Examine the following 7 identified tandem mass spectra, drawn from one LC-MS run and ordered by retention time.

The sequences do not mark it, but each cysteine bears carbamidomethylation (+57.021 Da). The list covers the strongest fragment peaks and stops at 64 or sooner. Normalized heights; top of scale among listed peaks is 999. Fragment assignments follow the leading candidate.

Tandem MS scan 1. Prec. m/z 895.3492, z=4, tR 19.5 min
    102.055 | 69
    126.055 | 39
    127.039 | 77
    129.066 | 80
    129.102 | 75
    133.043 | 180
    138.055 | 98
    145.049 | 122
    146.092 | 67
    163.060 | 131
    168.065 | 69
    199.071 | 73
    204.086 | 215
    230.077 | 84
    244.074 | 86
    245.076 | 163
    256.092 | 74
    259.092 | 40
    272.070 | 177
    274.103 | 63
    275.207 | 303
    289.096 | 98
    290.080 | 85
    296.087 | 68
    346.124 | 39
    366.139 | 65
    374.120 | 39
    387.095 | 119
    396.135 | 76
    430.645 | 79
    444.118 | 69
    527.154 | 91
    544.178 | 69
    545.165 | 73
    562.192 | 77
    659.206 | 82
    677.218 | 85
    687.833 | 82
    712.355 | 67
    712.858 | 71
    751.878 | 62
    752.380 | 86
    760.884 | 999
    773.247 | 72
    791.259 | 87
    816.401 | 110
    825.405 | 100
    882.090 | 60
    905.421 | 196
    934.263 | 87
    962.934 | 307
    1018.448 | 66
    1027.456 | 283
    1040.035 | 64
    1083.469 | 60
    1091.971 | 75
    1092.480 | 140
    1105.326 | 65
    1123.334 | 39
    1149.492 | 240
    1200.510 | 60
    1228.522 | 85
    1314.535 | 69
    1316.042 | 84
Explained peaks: 275.207: y(2) +KK; 712.355: y(12)^2; 760.884: y(13)^2 +P; 825.405: y(14)^2 +E; 905.421: y(15)^2 +C; 962.934: y(16)^2 +D; 1027.456: y(17)^2 +E; 1091.971: y(18)^2 +E; 1149.492: y(19)^2 +D; 1228.522: y(21)^2 +GT; 1314.535: y(23)^2 +GD; 289.096: b(2) +QC; 562.192: b(5) +DGT; 677.218: b(6) +D; 791.259: b(7) +N; 1123.334: b(10) +CGD; 129.102: y(1)-H2O; 751.878: y(13)-H2O^2; 816.401: y(14)-H2O^2; 1018.448: y(17)-H2O^2; 1083.469: y(18)-NH3^2; 272.070: b(2)-NH3; 387.095: b(3)-NH3; 444.118: b(4)-NH3; 544.178: b(5)-H2O; 545.165: b(5)-NH3; 659.206: b(6)-H2O; 773.247: b(7)-H2O; 934.263: b(8)-NH3; 1105.326: b(10)-H2O; 230.077: DN internal; 245.076: DE internal; 256.092: DGT-H2O internal; 259.092: EE internal; 274.103: DGT internal; 290.080: CE internal; 346.124: TDE internal; 374.120: DEE internal; 102.055: E immonium; 133.043: C(cam) immonium; 712.858: y(12)^2 M+1; 752.380: y(13)-H2O^2 M+1; 1092.480: y(18)^2 M+1
First choice: QCDGTDNCGDGTDEEDCEPPTAHTTHCKDKK 99%
Modified residues: only the fixed ones | Calculated mass: 3577.3722 Da | Share of listed intensity explained: 75% | Neutral mass: 3577.368 Da

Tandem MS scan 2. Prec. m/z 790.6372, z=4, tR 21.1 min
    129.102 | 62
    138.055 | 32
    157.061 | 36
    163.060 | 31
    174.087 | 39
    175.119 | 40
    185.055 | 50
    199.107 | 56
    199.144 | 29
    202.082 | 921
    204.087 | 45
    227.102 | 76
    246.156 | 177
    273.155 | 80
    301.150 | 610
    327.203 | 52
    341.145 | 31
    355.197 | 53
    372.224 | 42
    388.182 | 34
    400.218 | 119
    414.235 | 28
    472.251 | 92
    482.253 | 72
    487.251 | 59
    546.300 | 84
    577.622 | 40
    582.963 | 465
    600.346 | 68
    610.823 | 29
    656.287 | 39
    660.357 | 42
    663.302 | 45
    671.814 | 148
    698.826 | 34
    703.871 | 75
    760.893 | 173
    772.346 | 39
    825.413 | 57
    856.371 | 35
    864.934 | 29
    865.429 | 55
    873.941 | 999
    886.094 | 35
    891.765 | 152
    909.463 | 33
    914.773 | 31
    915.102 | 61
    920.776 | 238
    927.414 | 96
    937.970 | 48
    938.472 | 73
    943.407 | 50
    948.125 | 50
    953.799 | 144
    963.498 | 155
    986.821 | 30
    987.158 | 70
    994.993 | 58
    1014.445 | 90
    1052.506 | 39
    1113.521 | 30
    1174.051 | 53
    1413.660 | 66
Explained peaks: 175.119: y(1) +R; 246.156: y(2) +A; 472.251: y(4) +PE; 600.346: y(5) +K; 963.498: y(8) +PHE; 482.253: y(8)^2; 546.300: y(9)^2 +K; 610.823: y(10)^2 +E; 660.357: y(11)^2 +V; 703.871: y(12)^2 +S; 760.893: y(13)^2 +N; 825.413: y(14)^2 +E; 873.941: y(15)^2 +P; 582.963: y(15)^3; 909.463: y(16)^2 +A; 937.970: y(17)^2 +G; 994.993: y(18)^2 +N; 1052.506: y(19)^2 +D; 1174.051: y(21)^2 +NE; 891.765: y(24)^3 +PTK; 920.776: y(25)^3 +S; 953.799: y(26)^3 +V; 986.821: y(27)^3 +V; 202.082: b(2) +SN; 301.150: b(3) +V; 400.218: b(4) +V; 487.251: b(5) +S; 671.814: b(13)^2; 1413.660: b(14) +A; 864.934: y(15)-H2O^2; 865.429: y(15)-NH3^2; 185.055: b(2)-NH3; 663.302: b(13)-NH3^2; 698.826: b(14)-NH3^2; 174.087: a(2); 273.155: a(3); 372.224: a(4); 199.107: PT internal; 199.144: VV internal; 227.102: PE internal; 327.203: PTK internal; 341.145: PEN internal; 355.197: EKP internal; 414.235: SPTK internal; 656.287: PENSVE internal; 938.472: y(17)^2 M+1; 987.158: y(27)^3 M+1
First choice: SNVVSPTKNEDNGAPENSVEKPHEKPEAR 99%
Modified residues: none | Calculated mass: 3158.5228 Da | Share of listed intensity explained: 89% | Neutral mass: 3158.520 Da

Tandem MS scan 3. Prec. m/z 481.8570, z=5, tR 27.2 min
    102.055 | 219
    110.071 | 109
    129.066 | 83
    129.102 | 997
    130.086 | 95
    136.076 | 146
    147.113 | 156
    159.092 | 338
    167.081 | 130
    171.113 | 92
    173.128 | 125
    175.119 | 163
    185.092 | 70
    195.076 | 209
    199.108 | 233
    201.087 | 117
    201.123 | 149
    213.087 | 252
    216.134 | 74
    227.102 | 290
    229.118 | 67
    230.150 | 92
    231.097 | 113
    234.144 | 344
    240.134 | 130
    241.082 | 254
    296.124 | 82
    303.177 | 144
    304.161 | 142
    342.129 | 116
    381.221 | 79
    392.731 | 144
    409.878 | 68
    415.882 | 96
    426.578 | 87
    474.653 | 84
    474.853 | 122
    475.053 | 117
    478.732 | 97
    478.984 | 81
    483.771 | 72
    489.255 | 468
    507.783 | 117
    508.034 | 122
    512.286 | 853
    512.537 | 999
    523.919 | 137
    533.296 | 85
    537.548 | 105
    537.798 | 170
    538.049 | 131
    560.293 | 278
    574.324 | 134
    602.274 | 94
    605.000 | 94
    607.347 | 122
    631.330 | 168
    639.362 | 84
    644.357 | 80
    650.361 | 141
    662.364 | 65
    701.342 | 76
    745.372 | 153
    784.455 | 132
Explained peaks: 147.113: y(1) +K; 234.144: y(2) +S; 784.455: y(7); 392.731: y(7)^2; 639.362: y(11)^2; 426.578: y(11)^3; 574.324: y(15)^3; 607.347: y(16)^3 +V; 650.361: y(17)^3 +E; 129.102: y(1)-H2O; 130.086: y(1)-NH3; 216.134: y(2)-H2O; 241.082: b(2)-H2O; 342.129: b(3)-H2O; 102.055: a(1); 231.097: a(2); 110.071: H immonium
First choice: EETPEVTKVN(deam)HVEKPPKVESK 90%
Modified residues: deamidation on N10 | Calculated mass: 2404.2486 Da | Share of listed intensity explained: 29% | Neutral mass: 2404.249 Da

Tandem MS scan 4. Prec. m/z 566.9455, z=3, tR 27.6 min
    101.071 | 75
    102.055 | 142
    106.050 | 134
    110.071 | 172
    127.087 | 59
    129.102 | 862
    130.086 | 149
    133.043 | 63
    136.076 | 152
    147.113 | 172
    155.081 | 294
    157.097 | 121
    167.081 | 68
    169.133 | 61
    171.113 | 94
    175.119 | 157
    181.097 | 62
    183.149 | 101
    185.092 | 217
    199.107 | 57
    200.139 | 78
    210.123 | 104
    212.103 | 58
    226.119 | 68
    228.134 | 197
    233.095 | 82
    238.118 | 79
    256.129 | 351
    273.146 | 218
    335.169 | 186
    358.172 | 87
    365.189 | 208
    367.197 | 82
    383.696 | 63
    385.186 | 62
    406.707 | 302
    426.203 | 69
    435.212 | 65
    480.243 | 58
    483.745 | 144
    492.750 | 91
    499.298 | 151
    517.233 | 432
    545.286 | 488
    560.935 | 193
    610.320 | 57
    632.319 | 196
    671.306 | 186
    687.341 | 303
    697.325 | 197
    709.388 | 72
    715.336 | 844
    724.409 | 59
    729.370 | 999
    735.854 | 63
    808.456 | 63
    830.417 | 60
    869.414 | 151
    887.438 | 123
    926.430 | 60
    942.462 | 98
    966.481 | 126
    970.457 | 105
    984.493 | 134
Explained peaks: 175.119: y(1) +R; 545.286: y(5); 273.146: y(5)^2; 632.319: y(6) +S; 729.370: y(7) +P; 365.189: y(7)^2; 830.417: y(8) +T; 887.438: y(9) +G; 984.493: y(10) +P; 492.750: y(10)^2; 517.233: b(5); 715.336: b(7) +PT; 358.172: b(7)^2; 869.414: b(9) +PG; 435.212: b(9)^2; 970.457: b(10) +T; 406.707: y(8)-H2O^2; 966.481: y(10)-H2O; 483.745: y(10)-H2O^2; 697.325: b(7)-H2O; 426.203: b(9)-H2O^2; 687.341: a(7); 942.462: a(10); 127.087: GP-CO internal; 155.081: GP internal; 157.097: PS-CO internal; 167.081: PS-H2O internal; 171.113: PT-CO internal; 181.097: PT-H2O internal; 185.092: PS internal; 199.107: PT internal; 238.118: GPT-H2O internal; 256.129: GPT internal
First choice: RDTSGPTPGTPSPAMAR 99%
Modified residues: none | Calculated mass: 1697.8155 Da | Share of listed intensity explained: 63% | Neutral mass: 1697.815 Da

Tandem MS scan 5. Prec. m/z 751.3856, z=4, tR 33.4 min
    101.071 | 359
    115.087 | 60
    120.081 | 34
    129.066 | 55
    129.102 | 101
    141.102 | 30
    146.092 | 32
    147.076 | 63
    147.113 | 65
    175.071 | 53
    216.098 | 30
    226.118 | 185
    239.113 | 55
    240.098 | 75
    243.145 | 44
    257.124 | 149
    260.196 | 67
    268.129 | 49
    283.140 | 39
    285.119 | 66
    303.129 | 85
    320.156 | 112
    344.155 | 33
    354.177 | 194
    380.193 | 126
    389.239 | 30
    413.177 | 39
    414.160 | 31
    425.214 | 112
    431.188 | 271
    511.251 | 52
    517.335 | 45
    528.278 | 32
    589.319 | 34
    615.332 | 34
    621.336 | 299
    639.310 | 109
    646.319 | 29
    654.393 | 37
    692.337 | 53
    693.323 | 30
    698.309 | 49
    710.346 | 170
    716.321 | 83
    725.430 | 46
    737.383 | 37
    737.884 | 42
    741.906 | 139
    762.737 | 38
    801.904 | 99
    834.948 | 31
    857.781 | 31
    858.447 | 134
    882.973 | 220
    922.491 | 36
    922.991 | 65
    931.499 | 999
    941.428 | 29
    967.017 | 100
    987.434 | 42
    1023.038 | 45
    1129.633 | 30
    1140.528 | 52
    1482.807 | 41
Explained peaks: 147.113: y(1) +K; 260.196: y(2) +I; 389.239: y(3) +E; 517.335: y(4) +K; 654.393: y(5) +H; 725.430: y(6) +A; 1129.633: y(10); 1482.807: y(13) +PQQ; 741.906: y(13)^2; 882.973: y(16)^2 +PGQ; 931.499: y(17)^2 +P; 621.336: y(17)^3; 967.017: y(18)^2 +A; 762.737: y(21)^3 +PQQ; 857.781: y(24)^3 +PST; 175.071: b(2) +SS; 303.129: b(3) +Q; 431.188: b(4) +Q; 716.321: b(7) +PST; 941.428: b(9) +PQ; 1140.528: b(11) +QA; 129.102: y(1)-H2O; 922.491: y(17)-H2O^2; 922.991: y(17)-NH3^2; 285.119: b(3)-H2O; 413.177: b(4)-H2O; 414.160: b(4)-NH3; 698.309: b(7)-H2O; 147.076: a(2); 216.098: SQ internal; 226.118: QP internal; 257.124: QQ internal; 283.140: PGQ internal; 344.155: SQQ internal; 354.177: QQP internal; 380.193: PPGQ internal; 425.214: PQQA internal; 511.251: PSTPQ internal; 639.310: PSTPQQ internal; 101.071: Q immonium; 120.081: F immonium
First choice: SSQQPSTPQQAPPGQPQQGTFVAHKEIK selected as M+1 90%
Modified residues: none | Calculated mass: 3000.5053 Da | Share of listed intensity explained: 78% | Neutral mass: 3001.513 Da (M+1 peak)

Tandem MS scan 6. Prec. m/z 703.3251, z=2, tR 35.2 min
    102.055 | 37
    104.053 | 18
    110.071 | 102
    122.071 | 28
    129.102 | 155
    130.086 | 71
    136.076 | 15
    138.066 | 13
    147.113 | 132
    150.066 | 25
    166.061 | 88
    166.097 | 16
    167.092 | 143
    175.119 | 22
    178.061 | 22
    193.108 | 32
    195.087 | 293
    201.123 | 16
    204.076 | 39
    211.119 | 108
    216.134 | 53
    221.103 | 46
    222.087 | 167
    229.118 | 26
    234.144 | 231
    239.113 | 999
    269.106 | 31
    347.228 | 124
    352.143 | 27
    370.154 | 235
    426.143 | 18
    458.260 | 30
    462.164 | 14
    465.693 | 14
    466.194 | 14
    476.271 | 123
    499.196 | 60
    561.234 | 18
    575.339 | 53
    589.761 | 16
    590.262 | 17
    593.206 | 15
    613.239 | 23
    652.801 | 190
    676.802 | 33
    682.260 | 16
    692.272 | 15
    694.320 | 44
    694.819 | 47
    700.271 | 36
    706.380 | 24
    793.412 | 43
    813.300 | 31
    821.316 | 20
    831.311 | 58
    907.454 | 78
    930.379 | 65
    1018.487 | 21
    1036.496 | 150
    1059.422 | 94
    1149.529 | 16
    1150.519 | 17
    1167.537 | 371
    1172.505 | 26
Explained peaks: 147.113: y(1) +K; 234.144: y(2) +S; 347.228: y(3) +L; 476.271: y(4) +E; 575.339: y(5) +V; 706.380: y(6) +M; 793.412: y(7) +S; 907.454: y(8) +N; 1036.496: y(9) +E; 1167.537: y(10) +M; 652.801: y(11)^2 +H; 239.113: b(2) +TH; 370.154: b(3) +M; 499.196: b(4) +E; 613.239: b(5) +N; 700.271: b(6) +S; 831.311: b(7) +M; 930.379: b(8) +V; 465.693: b(8)^2; 1059.422: b(9) +E; 1172.505: b(10) +L; 129.102: y(1)-H2O; 130.086: y(1)-NH3; 216.134: y(2)-H2O; 458.260: y(4)-H2O; 1018.487: y(9)-H2O; 1149.529: y(10)-H2O; 1150.519: y(10)-NH3; 221.103: b(2)-H2O; 352.143: b(3)-H2O; 682.260: b(6)-H2O; 813.300: b(7)-H2O; 211.119: a(2); 694.320: prec-H2O^2; 694.819: prec-NH3^2; 201.123: LS internal; 229.118: VE internal; 269.106: HM internal; 462.164: MENS internal; 102.055: E immonium; 104.053: M immonium; 110.071: H immonium; 466.194: b(8)^2 M+1
First choice: THMENSMVELSK 99%
Modified residues: none | Calculated mass: 1404.6377 Da | Share of listed intensity explained: 79% | Neutral mass: 1404.636 Da

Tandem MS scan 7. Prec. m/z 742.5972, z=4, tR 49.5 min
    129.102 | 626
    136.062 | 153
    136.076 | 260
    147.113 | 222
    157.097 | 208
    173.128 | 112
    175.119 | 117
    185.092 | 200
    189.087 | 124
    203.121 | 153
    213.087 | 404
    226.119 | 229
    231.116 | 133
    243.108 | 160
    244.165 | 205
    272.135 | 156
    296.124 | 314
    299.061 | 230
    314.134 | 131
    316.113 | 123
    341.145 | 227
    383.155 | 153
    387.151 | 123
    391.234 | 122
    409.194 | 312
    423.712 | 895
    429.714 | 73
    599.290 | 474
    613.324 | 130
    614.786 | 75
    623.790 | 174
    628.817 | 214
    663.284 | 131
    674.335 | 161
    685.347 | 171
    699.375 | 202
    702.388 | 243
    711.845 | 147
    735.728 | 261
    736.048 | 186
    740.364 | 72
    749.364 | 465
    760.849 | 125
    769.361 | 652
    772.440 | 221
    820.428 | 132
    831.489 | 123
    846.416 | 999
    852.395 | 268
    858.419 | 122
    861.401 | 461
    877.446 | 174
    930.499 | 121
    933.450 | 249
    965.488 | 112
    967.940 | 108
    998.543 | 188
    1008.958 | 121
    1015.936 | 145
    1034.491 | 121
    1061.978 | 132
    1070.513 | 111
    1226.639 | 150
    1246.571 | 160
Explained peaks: 147.113: y(1) +K; 391.234: y(3) +PF; 749.364: y(6) +PTC; 846.416: y(7) +P; 423.712: y(7)^2; 933.450: y(8) +S; 1034.491: y(9) +T; 1246.571: y(11) +PD; 623.790: y(11)^2; 272.135: b(2) +DR; 409.194: b(3) +H; 674.335: b(6) +PPA; 858.419: b(8) +PS; 429.714: b(8)^2; 599.290: b(11)^2 +PQN; 711.845: b(13)^2 +PQ; 769.361: b(14)^2 +D; 861.401: b(16)^2 +PS; 129.102: y(1)-H2O; 614.786: y(11)-H2O^2; 760.849: b(14)-NH3^2; 852.395: b(16)-H2O^2; 1008.958: b(19)-H2O^2; 157.097: PS-CO internal; 185.092: PS internal; 189.087: TS internal; 213.087: DP internal; 226.119: PQ internal; 243.108: QN internal; 296.124: PDT-H2O internal; 314.134: PDT internal; 341.145: PQD internal
First choice: DRHPPAPSPQNPQDPSPDTSPPTCPFK 99%
Modified residues: only the fixed ones | Calculated mass: 2966.3617 Da | Share of listed intensity explained: 64% | Neutral mass: 2966.360 Da

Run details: Sample origin: Homo sapiens. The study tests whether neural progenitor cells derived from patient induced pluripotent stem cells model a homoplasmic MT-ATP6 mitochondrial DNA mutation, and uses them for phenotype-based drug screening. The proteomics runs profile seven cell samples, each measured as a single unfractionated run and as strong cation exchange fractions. Experimental condition: method: strong cation exchange fractionation; extract: strong cation exchange peptide fraction; fraction: SCX fraction 5. Enzyme: trypsin. The fragments were produced by HCD.